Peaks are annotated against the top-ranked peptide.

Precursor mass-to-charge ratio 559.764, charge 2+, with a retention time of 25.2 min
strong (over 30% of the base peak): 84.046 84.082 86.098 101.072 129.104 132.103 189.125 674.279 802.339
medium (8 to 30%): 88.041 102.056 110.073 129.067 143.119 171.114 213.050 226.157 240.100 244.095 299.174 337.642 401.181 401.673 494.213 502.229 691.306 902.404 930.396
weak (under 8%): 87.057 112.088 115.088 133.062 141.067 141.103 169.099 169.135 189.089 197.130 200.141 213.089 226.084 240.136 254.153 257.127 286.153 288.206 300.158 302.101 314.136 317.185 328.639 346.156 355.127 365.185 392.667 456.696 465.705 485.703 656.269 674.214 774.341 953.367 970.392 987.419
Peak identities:
m/z 132.103: y1
m/z 189.125: y2
m/z 317.185: y3
m/z 286.153: b2
m/z 401.181: b3
m/z 502.229: b4
m/z 674.279: b6
m/z 337.642: b6^2+
m/z 802.339: b7
m/z 401.673: b7^2+
m/z 930.396: b8
m/z 465.705: b8^2+
m/z 987.419: b9
m/z 494.213: b9^2+
m/z 171.114: y2-H2O
m/z 299.174: y3-H2O
m/z 300.158: y3-NH3
m/z 656.269: b6-H2O
m/z 328.639: b6-H2O^2+
m/z 392.667: b7-H2O^2+
m/z 456.696: b8-H2O^2+
m/z 970.392: b9-NH3
m/z 485.703: b9-NH3^2+
m/z 774.341: a7
m/z 902.404: a8
m/z 244.095: internal DQ
m/z 257.127: internal QQ
m/z 84.046: E-H2O immonium
m/z 86.098: L/I immonium
m/z 88.041: D immonium
m/z 101.072: Q immonium
m/z 102.056: E immonium
m/z 112.088: R-NH3 immonium
Candidate: REDTGDQQGL - 99%
Mods: none | Molecular formula: C43H71N15O20 | Protein: Chromatin assembly factor 1 subunit A (CHAF1A, Q13111) | Position in protein: 151-160 | Measured neutral mass: 1117.513 Da | Residues whose order the peaks leave open: R1-E2, G5-D6

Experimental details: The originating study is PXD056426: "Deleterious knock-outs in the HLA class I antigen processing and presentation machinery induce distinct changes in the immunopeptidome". Sample from Homo sapiens. Conditions of this sample: strain: HAP1; material: cultured cells; extract: HLA class I immunopeptides (W6/32 immunoprecipitation). Measurement was carried out with no protease digestion. Fragment spectra were generated by HCD and measured on Q Exactive HF.